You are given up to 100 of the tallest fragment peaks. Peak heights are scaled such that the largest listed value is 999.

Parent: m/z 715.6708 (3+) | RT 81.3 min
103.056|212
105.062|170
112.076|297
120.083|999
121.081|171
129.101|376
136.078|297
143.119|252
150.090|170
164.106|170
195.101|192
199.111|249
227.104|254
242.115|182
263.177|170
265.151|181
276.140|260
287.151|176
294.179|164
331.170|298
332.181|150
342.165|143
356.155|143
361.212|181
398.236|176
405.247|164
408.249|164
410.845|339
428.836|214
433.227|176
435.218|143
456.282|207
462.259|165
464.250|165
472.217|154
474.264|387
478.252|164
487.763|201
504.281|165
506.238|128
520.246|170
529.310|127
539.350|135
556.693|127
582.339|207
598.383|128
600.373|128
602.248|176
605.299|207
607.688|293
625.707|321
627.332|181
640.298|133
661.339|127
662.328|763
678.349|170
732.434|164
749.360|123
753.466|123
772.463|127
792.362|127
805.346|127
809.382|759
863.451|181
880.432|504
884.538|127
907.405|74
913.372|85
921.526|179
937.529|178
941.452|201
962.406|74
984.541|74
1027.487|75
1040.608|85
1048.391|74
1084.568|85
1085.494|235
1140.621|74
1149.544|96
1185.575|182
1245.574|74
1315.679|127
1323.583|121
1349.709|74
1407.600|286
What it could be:
1) AVGVDPEEYTGFAFGMGIER (fairly confident)
Molecular formula: C96H141N23O31S
Theoretical neutral mass: 2143.9885 Da
Explained intensity: 26%
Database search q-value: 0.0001
Organism: Corynebacterium glutamicum
Neutral mass: 2143.991 Da
Fragment assignments:
| m/z | ion |
|---|---|
| 120.08 | F immonium |
| 136.08 | Y immonium |
| 143.12 | a2 |
| 474.26 | y4 |
| 605.30 | y5 |
| 662.33 | y6 |
| 792.36 | y7-NH3 |
| 809.38 | y7 |
| 880.43 | y8 |
| 1027.49 | y9 |
| 1185.58 | y11 |

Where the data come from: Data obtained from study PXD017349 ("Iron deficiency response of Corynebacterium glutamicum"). Sample origin: Corynebacterium glutamicum ATCC 13032. Proteolytic enzyme: trypsin. Mass spectrometer used: TripleTOF 6600.